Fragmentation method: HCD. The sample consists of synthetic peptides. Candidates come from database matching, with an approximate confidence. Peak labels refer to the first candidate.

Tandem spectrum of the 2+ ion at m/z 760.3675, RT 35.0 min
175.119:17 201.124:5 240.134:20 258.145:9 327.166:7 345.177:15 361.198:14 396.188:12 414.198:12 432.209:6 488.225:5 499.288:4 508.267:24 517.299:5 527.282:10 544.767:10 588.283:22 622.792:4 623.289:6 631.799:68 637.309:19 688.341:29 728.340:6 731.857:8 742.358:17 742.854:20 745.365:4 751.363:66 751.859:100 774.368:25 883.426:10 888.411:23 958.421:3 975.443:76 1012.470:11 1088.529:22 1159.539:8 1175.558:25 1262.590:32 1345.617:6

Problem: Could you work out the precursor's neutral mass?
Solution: 1518.720 Da; that is (m/z − 1.00728) times 2.

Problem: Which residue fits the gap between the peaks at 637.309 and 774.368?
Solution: Observed difference: 137.059. Matching residue: histidine (H). Residue mass: 137.059.

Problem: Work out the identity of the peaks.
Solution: 175.119: y_1 +R, 361.198: y_2 +W, 508.267: y_3 +F, 637.309: y_4 +E, 774.368: y_5 +H, 888.411: y_6 +N, 975.443: y_7 +S, 488.225: y_7++, 1088.529: y_8 +L, 544.767: y_8++, 1175.558: y_9 +S, 588.283: y_9++, 1262.590: y_10 +S, 631.799: y_10++, 688.341: y_11++ +I, 731.857: y_12++ +S, 258.145: b_3 +GSI, 345.177: b_4 +S, 432.209: b_5 +S, 883.426: b_9, 1012.470: b_10 +E, 1159.539: b_11 +F, 1345.617: b_12 +W, 958.421: y_7-NH3, 622.792: y_10-H2O++, 623.289: y_10-NH3++, 240.134: b_3-H2O, 327.166: b_4-H2O, 414.198: b_5-H2O, 527.282: b_6-H2O, 751.363: prec-H2O++, 751.859: prec-NH3++, 201.124: internal SI

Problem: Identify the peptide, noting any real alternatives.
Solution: GSISSLSNHEFWR, probability 99%

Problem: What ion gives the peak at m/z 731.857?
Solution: You are looking at y_12++ at m/z 731.857, which corresponds to the last 12 residues (SISSLSNHEFWR), charge 2+.

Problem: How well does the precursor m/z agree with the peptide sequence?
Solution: Against the calculated m/z of 760.3680, the error is -0.7 ppm.